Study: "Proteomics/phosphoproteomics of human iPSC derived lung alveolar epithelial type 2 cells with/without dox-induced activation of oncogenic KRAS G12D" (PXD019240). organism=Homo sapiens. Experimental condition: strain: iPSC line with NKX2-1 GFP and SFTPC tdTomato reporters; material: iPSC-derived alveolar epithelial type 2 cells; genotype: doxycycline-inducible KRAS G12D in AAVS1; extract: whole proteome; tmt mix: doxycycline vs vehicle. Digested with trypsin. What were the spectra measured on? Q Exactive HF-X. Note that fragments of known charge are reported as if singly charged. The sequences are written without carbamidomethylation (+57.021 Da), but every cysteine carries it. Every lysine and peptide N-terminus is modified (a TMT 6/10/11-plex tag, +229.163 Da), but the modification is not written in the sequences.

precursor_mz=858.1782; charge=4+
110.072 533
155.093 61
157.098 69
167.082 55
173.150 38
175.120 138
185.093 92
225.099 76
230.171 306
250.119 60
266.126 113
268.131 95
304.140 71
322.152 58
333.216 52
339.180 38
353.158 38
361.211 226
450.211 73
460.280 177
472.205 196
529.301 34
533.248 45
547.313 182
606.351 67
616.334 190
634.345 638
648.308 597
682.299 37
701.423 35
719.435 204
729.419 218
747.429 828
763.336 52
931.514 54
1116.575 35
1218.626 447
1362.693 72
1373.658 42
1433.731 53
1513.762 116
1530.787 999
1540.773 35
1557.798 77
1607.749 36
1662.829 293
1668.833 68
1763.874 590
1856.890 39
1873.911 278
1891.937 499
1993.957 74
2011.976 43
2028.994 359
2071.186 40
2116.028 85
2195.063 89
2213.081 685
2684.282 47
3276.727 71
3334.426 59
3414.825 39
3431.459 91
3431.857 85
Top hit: MVSSLPSTADPSHQTMPANKQN(deam)GSSNQR
Posterior probability: 90%
Modifications: deamidation on N22 | Chemical formula: C135[13C]8H235N41[15N]2O50S2 | Calculated mass: 3428.6818 Da | Precursor mass error: +0.5 ppm | Intensity explained: 66% | Backbone bonds with an ion: 13 of 27 | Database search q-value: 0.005 | Residues the ladder does not order: P6-S7, T8-D10, P11-M16, N19-Q21, G23-Q27
Peak labels: {"110.072": "imm H", "157.098": "PS-CO internal", "167.082": "PS-H2O internal", "175.120": "y1+", "185.093": "PS internal", "225.099": "SH internal", "230.171": "cleaved tag", "266.126": "HQ internal", "304.140": "PSH-H2O internal", "322.152": "PSH internal", "333.216": "a1+", "353.158": "SHQ internal", "361.211": "b1+", "450.211": "PSHQ internal", "460.280": "b2+", "472.205": "PSTAD internal", "529.301": "b3-H2O+", "547.313": "b3+", "606.351": "a4+", "616.334": "b4-H2O+", "634.345": "b4+", "648.308": "y6+", "682.299": "PSHQTM internal", "719.435": "a5+", "729.419": "b5-H2O+", "747.429": "b5+", "763.336": "y7+", "931.514": "b7+", "1218.626": "b10+", "1362.693": "y10+", "1433.731": "y11+", "1513.762": "y12-NH3+", "1530.787": "y12+", "1873.911": "y15-NH3+", "2195.063": "y18-NH3+"}